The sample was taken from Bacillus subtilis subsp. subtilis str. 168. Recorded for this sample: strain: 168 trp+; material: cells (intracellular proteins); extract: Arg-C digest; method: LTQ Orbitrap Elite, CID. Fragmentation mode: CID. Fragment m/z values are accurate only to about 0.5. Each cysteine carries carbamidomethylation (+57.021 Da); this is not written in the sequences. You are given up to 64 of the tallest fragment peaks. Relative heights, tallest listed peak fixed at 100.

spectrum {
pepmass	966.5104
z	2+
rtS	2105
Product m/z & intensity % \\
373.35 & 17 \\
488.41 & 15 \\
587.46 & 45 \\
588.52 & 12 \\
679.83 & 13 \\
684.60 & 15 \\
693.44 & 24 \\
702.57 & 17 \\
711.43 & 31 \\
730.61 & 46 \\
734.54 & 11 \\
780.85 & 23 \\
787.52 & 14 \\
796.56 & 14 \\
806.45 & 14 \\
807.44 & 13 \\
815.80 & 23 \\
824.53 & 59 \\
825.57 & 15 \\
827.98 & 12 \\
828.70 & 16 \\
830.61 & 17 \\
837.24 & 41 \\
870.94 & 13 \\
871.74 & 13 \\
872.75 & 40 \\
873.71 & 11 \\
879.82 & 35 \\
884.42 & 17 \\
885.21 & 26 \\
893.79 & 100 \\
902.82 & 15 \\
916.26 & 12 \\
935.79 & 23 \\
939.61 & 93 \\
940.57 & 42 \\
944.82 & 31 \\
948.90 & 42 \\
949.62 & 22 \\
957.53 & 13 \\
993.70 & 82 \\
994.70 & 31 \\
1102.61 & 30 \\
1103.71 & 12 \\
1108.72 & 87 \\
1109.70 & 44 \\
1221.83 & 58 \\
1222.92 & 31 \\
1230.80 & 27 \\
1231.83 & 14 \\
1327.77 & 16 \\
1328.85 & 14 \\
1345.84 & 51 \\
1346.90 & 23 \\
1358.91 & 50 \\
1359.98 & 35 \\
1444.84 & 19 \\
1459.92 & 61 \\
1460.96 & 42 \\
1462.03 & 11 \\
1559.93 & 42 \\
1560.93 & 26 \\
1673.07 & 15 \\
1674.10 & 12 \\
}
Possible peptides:
- TSNGITHIDYKDVDLLK (0.99)
Precursor error: +3.2 ppm
Protein: Small ribosomal subunit protein bS18 (rpsR, P21475)
Taxon: Bacillus subtilis
Neutral mass: 1931.006 Da
Peptide ends: one end was not made by the enzyme
Order not fixed by the main ion series: G4-I5
Fragment annotation: y3 (373.35), y4 (488.41), y5 (587.46), y6 (702.57), y7 (830.61), y8 (993.70), y9 (1108.72), y10 (1221.83), y11 (1358.91), y12 (1459.92), y12^2 (730.61), y14^2 (815.80), y15^2 (872.75), y16^2 (916.26), b7 (711.43), b8 (824.53), b9 (939.61), b10 (1102.61), b11 (1230.80), b12 (1345.84), b13 (1444.84), b14 (1559.93), b15 (1673.07), b15^2 (837.24), b16^2 (893.79), y6-H2O (684.60), b7-H2O (693.44), b8-H2O (806.45), b12-H2O (1327.77), a8 (796.56), precursor-H2O^2 (957.53), y5+i (588.52), b8+i (825.57), b9+i (940.57), y8+i (994.70), b10+i (1103.71), y9+i (1109.70), y10+i (1222.92), b11+i (1231.83), b12-H2O+i (1328.85), b12+i (1346.90), y11+i (1359.98), y12+i (1460.96), b14+i (1560.93), b15+i (1674.10)